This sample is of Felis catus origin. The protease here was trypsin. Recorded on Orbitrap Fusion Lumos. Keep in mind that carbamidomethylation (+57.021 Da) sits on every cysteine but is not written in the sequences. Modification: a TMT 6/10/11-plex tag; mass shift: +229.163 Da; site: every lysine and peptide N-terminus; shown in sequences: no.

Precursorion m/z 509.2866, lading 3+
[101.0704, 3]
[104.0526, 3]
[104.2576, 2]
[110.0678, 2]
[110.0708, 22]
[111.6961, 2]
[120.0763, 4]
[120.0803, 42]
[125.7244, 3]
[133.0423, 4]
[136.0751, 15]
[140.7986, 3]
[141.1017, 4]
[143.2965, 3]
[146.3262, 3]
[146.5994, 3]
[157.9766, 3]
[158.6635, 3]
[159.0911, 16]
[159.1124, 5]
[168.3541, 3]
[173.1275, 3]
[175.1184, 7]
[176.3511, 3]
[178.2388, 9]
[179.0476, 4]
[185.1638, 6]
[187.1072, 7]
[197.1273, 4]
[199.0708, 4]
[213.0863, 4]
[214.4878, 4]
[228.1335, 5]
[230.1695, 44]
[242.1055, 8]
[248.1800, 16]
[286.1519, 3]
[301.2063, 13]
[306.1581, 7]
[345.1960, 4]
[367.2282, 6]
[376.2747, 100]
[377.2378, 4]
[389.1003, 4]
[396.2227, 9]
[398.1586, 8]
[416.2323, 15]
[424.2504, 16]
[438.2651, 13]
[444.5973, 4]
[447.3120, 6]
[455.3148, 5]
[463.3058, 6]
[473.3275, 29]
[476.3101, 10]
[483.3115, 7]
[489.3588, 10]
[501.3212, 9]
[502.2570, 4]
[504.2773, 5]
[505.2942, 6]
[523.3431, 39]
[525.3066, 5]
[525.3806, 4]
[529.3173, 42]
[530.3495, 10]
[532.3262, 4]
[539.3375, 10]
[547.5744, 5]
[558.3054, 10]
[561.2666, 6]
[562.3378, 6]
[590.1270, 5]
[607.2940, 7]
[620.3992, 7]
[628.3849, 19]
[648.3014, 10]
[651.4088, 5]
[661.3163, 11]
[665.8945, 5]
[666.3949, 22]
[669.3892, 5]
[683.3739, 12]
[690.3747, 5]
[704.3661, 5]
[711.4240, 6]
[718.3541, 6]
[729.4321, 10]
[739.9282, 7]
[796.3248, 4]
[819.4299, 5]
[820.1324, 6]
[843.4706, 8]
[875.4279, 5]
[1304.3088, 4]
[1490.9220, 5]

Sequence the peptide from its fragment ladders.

The precursor sits at m/z 509.2866 with charge 3+, so the neutral mass is 1524.838 Da.

y series, reading in from the C-terminus, initial value water plus a proton (19.018):
y1 376.2747: +357.2569 = K(+229.16)
y2 523.3431: +147.0684 = F
y3 683.3739: +160.0308 = C(+57.02)
From: last y ion; to: whole peptide (MH+); difference: 842.47 = unidentified residues

Series: b; read from: N-terminus; start: a proton (1.007):
b? 416.2323: +415.2250 = possibly W, or A + D, or E + G, after taking off the terminal +229.16 (order not shown)
b? 529.3173: +113.0850 = L/I
b? 628.3849: +99.0676 = V
b? 729.4321: +101.0472 = T
b? 843.4706: +114.0385 = N
Remainder from the last b ion to MH+ minus water: 664.36 = unidentified residues

What the steps support is [415.2250]LVTNCFK; they leave the rest open. I and L are not distinguished.

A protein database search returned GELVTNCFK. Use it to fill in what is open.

415.2250: (tmt)-GE, 415.227 by calculation
Whole peptide: calculated 1524.838 Da, measured 1524.838.

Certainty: almost certain
Annotation: 376.2747 is y1 | 523.3431 is y2 | 683.3739 is y3 | 416.2323 is b2 | 529.3173 is b3 | 628.3849 is b4 | 729.4321 is b5 | 843.4706 is b6 | 711.4240 is b5-H2O | 501.3212 is a3 | 120.0803 is Imm-F | 133.0423 is Imm-C(cam) | 230.1695 is cleaved tag